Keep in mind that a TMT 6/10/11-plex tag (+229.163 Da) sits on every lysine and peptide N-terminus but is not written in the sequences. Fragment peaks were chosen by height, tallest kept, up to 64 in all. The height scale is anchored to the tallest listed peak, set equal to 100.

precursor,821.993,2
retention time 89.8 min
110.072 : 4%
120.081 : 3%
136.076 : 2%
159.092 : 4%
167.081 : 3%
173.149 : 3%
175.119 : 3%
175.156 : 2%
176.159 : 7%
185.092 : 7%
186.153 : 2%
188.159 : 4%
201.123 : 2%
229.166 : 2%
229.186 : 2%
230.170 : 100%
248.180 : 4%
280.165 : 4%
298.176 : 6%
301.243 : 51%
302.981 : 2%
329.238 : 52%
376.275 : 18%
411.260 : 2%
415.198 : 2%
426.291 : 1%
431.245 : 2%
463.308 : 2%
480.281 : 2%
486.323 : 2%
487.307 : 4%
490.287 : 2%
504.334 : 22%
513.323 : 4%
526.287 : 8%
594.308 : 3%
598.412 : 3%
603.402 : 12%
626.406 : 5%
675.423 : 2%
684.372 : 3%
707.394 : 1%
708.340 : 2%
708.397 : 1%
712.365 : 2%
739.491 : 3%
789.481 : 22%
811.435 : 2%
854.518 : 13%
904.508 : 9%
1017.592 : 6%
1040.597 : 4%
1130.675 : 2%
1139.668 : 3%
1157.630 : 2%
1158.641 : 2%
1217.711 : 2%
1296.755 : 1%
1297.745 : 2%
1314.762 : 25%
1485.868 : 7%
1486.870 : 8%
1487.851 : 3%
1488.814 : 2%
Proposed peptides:
1) VPSILDWVQK	very strong
Modified residues: only the fixed ones | Chemical formula: C72[13C]8H129N15[15N]2O19 | Theoretical neutral mass: 1641.9860 Da | Bonds covered: 9 of 9 | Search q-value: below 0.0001 | Observed mass: 1641.971 Da | Order not shown by the fragments: none
Fragment ions: 230.170 intact tag | 329.238 b1 | 301.243 a1 | 1314.762 y9 | 789.481 y4 | 504.334 y2 | 376.275 y1 | 854.518 b6 | 603.402 y3 | 904.508 y5 | 526.287 int. PSILD | 185.092 int. PS | 1017.592 y6 | 298.176 int. PSI | 626.406 b4 | 1040.597 b7 | 159.092 W immonium | 513.323 b3 | 280.165 int. PSI-H2O | 487.307 y2-NH3 | 598.412 a4 | 1139.668 b8 | 739.491 b5 | 167.081 int. PS-H2O | 712.365 int. PSILDW | 1217.711 y8 | 1297.745 y9-NH3 | 415.198 int. LDW | 411.260 int. PSIL | 1130.675 y7 | 486.323 y2-H2O | 201.123 int. SI | 1296.755 y9-H2O | 426.291 b2

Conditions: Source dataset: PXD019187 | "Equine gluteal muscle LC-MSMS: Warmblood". The sample was obtained from Equus caballus. Recorded for this sample: strain: Warmblood; material: gluteus medius muscle; mixed groups: myofibrillar myopathy and control horses in one TMT10 set; extract: RIPA buffer protein extract, tryptic peptides. Proteolytic enzyme: trypsin. MS/MS acquired on Q Exactive HF.